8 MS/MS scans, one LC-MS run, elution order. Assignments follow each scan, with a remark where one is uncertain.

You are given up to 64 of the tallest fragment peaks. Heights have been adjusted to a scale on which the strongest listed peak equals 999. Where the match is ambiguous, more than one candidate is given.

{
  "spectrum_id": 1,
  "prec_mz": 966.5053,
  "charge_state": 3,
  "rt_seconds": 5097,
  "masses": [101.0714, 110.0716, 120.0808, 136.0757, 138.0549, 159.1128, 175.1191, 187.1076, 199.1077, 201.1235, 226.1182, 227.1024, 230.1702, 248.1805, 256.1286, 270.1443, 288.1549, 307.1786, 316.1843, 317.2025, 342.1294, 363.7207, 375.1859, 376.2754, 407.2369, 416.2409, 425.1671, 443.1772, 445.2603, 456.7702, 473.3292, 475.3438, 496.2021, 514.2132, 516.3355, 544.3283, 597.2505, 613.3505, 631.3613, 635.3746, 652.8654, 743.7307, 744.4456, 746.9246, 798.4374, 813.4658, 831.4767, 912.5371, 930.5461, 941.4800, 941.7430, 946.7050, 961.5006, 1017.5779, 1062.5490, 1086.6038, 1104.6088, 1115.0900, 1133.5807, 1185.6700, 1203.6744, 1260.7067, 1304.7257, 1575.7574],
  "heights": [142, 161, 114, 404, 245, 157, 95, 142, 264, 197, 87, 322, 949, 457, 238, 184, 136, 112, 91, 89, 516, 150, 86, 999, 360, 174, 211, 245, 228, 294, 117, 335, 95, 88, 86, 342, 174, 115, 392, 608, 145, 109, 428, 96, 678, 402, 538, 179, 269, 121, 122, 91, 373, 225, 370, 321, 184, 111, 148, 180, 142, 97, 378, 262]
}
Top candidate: (tmt)-SQVSLSLNSVTTEDTATYYC(cam)AK(tmt) picked at isotope +1 (confidence 70%) or (tmt)-SQVSLSLN(deam)SVTTEDTATYYC(cam)AK(tmt) (confidence 10%)
Deamidation and a 13C precursor both add about 1 Da.
Marked peaks for the first candidate: 376.28 y1, 317.20 b1, 445.26 b2, 544.33 b3, 631.36 b4, 744.45 b5, 831.48 b6, 613.35 b4-H2O, 813.47 b6-H2O, 516.34 a3, 270.14 int SLS-H2O, 288.15 int SLS, 101.07 Imm-Q, 136.08 Imm-Y, 230.17 whole tag

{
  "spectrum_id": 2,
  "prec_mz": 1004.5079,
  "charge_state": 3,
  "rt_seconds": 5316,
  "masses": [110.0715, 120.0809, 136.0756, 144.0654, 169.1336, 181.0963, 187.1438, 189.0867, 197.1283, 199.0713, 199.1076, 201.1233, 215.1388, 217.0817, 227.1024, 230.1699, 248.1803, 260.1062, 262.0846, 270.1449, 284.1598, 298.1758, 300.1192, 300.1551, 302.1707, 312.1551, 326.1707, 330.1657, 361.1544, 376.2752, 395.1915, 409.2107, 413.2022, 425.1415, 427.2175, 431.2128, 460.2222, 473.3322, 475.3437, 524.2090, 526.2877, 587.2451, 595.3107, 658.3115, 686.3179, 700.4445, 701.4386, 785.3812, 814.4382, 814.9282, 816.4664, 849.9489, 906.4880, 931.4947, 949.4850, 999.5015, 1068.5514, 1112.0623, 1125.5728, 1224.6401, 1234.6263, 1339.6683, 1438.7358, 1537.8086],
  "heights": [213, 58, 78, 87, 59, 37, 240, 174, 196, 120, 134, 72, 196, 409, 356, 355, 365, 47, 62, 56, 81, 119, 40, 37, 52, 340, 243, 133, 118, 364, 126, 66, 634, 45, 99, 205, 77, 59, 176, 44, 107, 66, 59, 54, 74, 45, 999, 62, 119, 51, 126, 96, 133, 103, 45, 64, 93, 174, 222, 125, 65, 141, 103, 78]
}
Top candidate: DTLTISGTPEVTC(cam)VVVDVGHDDPEVK(tmt) (confidence 99%)
Calculated monoisotopic mass: 3010.5008 Da
Error: +0.4 ppm
Protein's organism: Bos taurus
Marked peaks: 376.28 y1, 475.34 y2, 701.44 y4, 816.47 y5, 931.49 y6, 1068.55 y7, 1125.57 y8, 1224.64 y9, 1339.67 y10, 1438.74 y11, 1537.81 y12, 949.49 y15++, 1112.06 y18++, 217.08 b2, 330.17 b3, 431.21 b4, 199.07 b2-H2O, 312.16 b3-H2O, 413.20 b4-H2O, 526.29 b5-H2O, 189.09 a2, 302.17 a3, 181.10 int TP-H2O, 187.14 int TL-CO, 197.13 int TL-H2O, 199.11 int TP, 201.12 int IS, 215.14 int TL, 227.10 int PE, 260.11 int C(cam)V, 262.08 int TC(cam), 326.17 int PEV, 361.15 int VTC(cam), 425.14 int GHDD, 427.22 int TPEV, 460.22 int VTC(cam)V, 587.25 int PEVTC(cam), 686.32 int PEVTC(cam)V, 110.07 Imm-H, 230.17 whole tag

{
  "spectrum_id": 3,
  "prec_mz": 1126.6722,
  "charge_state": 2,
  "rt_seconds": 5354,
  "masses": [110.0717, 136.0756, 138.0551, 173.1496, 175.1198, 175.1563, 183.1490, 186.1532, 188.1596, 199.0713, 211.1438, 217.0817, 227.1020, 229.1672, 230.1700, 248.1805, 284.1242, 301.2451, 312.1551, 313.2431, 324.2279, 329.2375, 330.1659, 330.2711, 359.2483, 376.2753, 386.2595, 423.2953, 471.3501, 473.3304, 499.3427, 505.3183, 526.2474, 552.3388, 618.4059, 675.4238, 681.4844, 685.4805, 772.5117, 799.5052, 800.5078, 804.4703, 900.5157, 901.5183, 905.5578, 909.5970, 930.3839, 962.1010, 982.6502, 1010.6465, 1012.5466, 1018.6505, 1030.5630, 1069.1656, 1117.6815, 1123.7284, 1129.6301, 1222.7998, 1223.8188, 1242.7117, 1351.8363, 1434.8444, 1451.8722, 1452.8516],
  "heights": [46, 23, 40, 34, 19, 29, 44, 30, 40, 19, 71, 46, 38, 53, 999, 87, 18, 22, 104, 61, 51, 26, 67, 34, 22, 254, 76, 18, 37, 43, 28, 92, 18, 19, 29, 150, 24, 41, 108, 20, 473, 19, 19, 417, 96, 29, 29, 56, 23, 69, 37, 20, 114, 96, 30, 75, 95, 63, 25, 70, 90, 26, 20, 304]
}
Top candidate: DTIIK(tmt)PLLVEPEGLEK(tmt) (confidence 90%)
Calculated monoisotopic mass: 2251.3445 Da
Error: -6.5 ppm
Protein's organism: Bos taurus
Marked peaks: 376.28 y1, 505.32 y2, 618.41 y3, 675.42 y4, 804.47 y5, 901.52 y6, 1030.56 y7, 1129.63 y8, 1242.71 y9, 1452.85 y11, 905.56 y12++, 962.10 y13++, 1018.65 y14++, 1069.17 y15++, 217.08 b2, 330.17 b3, 800.51 b5, 1010.65 b7, 1123.73 b8, 1222.80 b9, 1351.84 b10, 359.25 y1-NH3, 1012.55 y7-H2O, 1434.84 y11-H2O, 199.07 b2-H2O, 312.16 b3-H2O, 772.51 a5, 982.65 a7, 1117.68 p-H2O++, 183.15 int PL-CO, 211.14 int PL, 227.10 int EP, 284.12 int PEG, 324.23 int PLL, 423.30 int PLLV, 471.35 int IK(tmt), 526.25 int PEGLE, 552.34 int PLLVE, 681.48 int IIK(tmt)P, 685.48 int TIIK(tmt), 230.17 whole tag

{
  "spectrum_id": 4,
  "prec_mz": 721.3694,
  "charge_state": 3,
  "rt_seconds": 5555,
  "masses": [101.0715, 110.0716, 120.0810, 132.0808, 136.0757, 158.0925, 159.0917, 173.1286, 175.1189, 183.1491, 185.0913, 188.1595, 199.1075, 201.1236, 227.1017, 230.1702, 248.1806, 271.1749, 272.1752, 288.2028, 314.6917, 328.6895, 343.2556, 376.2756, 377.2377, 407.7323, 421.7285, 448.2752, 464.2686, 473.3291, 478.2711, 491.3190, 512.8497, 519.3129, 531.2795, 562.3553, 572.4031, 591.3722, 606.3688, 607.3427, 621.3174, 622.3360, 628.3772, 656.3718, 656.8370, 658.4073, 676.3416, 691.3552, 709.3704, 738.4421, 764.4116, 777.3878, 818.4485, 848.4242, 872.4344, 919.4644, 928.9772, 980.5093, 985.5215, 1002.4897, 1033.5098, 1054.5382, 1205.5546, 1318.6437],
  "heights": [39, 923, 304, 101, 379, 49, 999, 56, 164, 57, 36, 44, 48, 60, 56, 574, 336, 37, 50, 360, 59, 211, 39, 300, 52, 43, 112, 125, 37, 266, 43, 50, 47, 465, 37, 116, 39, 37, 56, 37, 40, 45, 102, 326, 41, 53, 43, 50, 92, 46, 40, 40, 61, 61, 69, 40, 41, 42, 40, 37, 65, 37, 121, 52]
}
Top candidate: (tmt)-FAAHWLGDNAATWSDLR picked at isotope +2 (confidence 99%)
Calculated monoisotopic mass: 2159.0751 Da
Protein's organism: Bos taurus
Marked peaks: 175.12 y1, 288.20 y2, 676.34 y5, 777.39 y6, 848.42 y7, 919.46 y8, 1033.51 y9, 1205.55 y11, 1318.64 y12, 377.24 b1, 448.28 b2, 519.31 b3, 656.37 b4, 328.69 b4++, 421.73 b5++, 478.27 b6++, 621.32 b9++, 656.84 b10++, 158.09 y1-NH3, 271.17 y2-NH3, 491.32 a3, 628.38 a4, 110.07 Imm-H, 120.08 Imm-F, 159.09 Imm-W, 230.17 whole tag

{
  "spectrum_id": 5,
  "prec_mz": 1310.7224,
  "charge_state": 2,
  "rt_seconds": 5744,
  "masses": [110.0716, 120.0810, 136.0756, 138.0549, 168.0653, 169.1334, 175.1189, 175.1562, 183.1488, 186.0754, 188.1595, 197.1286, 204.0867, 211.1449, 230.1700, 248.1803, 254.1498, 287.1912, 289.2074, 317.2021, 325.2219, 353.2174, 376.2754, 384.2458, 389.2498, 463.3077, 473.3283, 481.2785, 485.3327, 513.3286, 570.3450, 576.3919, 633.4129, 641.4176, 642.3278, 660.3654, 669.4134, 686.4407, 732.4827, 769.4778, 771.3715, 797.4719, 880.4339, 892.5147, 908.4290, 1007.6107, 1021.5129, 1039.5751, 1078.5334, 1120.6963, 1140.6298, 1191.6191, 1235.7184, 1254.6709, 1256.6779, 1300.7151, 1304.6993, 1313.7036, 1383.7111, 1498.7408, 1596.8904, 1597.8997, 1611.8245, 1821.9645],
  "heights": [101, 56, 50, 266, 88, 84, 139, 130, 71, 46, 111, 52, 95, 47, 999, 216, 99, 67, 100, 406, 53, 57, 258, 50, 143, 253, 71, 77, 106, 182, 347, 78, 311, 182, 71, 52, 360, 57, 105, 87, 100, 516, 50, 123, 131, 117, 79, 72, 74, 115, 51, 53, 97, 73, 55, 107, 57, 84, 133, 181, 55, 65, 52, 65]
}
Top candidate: (tmt)-GPEEEHLGILGPVISAEVGDTIR picked at isotope +3 (confidence 90%)
Calculated monoisotopic mass: 2616.3962 Da
Protein's organism: Bos taurus
Marked peaks: 175.12 y1, 389.25 y3, 660.37 y6, 1256.68 y12, 1313.70 y13, 1596.89 y16, 287.19 b1, 384.25 b2, 642.33 b4, 771.37 b5, 908.43 b6, 1021.51 b7, 1078.53 b8, 1191.62 b9, 1304.70 b10, 880.43 a6, 110.07 Imm-H, 230.17 whole tag, 1597.90 y16 M+1
Apparently also in the isolation window: (tmt)-SPVGVQPILNENTFC(cam)VGLSK(tmt), charge 2, m/z 1309.22; its peaks: 376.28 y1, 463.31 y2, 570.35 b4, 576.39 y3, 633.41 y4, 669.41 b5, 732.48 y5, 797.47 b6, 892.51 y6, 1007.61 b8, 1039.58 y7, 1120.70 b9, 1140.63 y8, 1254.67 y9, 1383.71 y10

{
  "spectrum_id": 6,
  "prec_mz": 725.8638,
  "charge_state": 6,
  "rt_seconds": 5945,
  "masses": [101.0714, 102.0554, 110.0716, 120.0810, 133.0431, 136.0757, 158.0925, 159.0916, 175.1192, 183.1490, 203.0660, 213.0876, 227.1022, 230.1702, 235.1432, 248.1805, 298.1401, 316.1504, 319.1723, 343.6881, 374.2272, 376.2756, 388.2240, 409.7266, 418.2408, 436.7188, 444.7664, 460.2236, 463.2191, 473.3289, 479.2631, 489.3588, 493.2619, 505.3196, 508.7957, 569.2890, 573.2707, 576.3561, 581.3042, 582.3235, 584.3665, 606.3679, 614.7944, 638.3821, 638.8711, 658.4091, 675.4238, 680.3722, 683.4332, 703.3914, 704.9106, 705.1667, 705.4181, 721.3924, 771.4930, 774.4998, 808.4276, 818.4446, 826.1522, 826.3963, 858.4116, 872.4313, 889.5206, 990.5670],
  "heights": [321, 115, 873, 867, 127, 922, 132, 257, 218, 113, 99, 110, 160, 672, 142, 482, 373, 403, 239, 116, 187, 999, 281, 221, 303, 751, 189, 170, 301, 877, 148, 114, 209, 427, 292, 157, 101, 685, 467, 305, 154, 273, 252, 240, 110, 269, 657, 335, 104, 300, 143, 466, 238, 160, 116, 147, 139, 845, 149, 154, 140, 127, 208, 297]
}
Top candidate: (tmt)-GHTLHLQFLEPFEIDDHQQIHC(cam)PYDQLQVYVSGR picked at isotope +1 (confidence 85%)
Calculated monoisotopic mass: 4348.1327 Da
Protein's organism: Bos taurus
Marked peaks: 175.12 y1, 319.17 y3, 418.24 y4, 581.30 y5, 680.37 y6, 808.43 y7, 638.38 b4, 388.22 b5++, 444.77 b6++, 508.80 b7++, 582.32 b8++, 638.87 b9++, 703.39 b10++, 158.09 y1-NH3, 101.07 Imm-Q, 102.06 Imm-E, 110.07 Imm-H, 120.08 Imm-F, 133.04 Imm-C(cam), 136.08 Imm-Y, 230.17 whole tag

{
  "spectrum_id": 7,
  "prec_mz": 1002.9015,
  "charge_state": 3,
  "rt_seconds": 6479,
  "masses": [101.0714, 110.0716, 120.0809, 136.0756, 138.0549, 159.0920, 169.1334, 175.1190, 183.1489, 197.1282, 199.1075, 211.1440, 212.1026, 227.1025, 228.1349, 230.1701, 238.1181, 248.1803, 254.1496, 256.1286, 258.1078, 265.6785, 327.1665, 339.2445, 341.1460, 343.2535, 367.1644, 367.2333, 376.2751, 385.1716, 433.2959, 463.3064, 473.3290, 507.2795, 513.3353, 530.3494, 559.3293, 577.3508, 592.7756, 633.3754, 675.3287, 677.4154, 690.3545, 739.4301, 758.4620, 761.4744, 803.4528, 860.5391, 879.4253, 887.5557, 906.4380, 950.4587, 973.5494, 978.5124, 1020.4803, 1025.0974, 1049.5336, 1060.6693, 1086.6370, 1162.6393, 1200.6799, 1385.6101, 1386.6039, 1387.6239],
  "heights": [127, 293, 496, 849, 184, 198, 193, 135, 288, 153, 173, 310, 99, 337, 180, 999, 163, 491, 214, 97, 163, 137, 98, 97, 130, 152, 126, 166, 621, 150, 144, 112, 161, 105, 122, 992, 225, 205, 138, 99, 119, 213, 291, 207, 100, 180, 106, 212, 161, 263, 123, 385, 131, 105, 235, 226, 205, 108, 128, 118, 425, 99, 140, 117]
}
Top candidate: (tmt)-NSITLTNLNPGTEYVVSIVALNSK(tmt) picked at isotope +1 (confidence 90%)
Calculated monoisotopic mass: 3004.6850 Da
Protein's organism: Bos taurus
Marked peaks: 376.28 y1, 463.31 y2, 577.35 y3, 761.47 y5, 860.54 y6, 1060.67 y8, 758.46 b5, 973.55 b7, 1086.64 b8, 1200.68 b9, 238.12 int PGT-H2O, 256.13 int PGT, 385.17 int PGTE, 136.08 Imm-Y, 230.17 whole tag

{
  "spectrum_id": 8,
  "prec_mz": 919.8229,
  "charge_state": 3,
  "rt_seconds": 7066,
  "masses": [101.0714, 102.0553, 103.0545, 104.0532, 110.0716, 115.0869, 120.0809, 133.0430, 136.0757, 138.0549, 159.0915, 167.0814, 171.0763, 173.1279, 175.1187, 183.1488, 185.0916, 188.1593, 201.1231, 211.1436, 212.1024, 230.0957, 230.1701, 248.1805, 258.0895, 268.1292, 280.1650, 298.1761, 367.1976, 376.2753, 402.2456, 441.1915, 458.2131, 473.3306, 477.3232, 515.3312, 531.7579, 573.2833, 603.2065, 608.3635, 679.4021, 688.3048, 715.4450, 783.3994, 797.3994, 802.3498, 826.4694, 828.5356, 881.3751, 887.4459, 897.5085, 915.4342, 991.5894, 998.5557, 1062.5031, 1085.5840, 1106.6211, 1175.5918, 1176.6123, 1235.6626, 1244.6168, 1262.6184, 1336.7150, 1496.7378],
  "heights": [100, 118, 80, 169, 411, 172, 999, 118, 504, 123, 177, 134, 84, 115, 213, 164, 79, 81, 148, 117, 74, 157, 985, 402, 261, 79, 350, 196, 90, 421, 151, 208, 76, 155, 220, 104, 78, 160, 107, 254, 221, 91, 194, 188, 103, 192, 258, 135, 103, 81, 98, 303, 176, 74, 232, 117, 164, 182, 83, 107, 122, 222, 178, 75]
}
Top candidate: (tmt)-NNN(deam)DNIFLSPLSISTAFAMTK(tmt) (confidence 35%) or (tmt)-N(deam)NNDNIFLSPLSISTAFAMTK(tmt) (confidence 35%) or (tmt)-NN(deam)NDNIFLSPLSISTAFAMTK(tmt) (confidence 30%)
Localization is not certain.
Protein's organism: Bos taurus
Marked peaks for the first candidate: 376.28 y1, 477.32 y2, 608.36 y3, 679.40 y4, 826.47 y5, 897.51 y6, 998.56 y7, 1085.58 y8, 573.28 b3, 688.30 b4, 802.35 b5, 915.43 b6, 1062.50 b7, 1175.59 b8, 1262.62 b9, 1244.62 b9-H2O, 887.45 a6, 280.17 int LSP-H2O, 298.18 int LSP, 104.05 Imm-M, 120.08 Imm-F, 230.17 whole tag

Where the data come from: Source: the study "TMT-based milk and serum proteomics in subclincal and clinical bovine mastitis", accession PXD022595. This one is from Bos taurus. BCA protein assay; 35 µg protein reduced (DTT), alkylated (IAA), acetone-precipitated, trypsin-digested; TMT sixplex labelling with pooled internal standard; DDA LC-MS/MS on Q Exactive. The sample: material: serum. For digestion, trypsin was used. The instrument used was Q Exactive.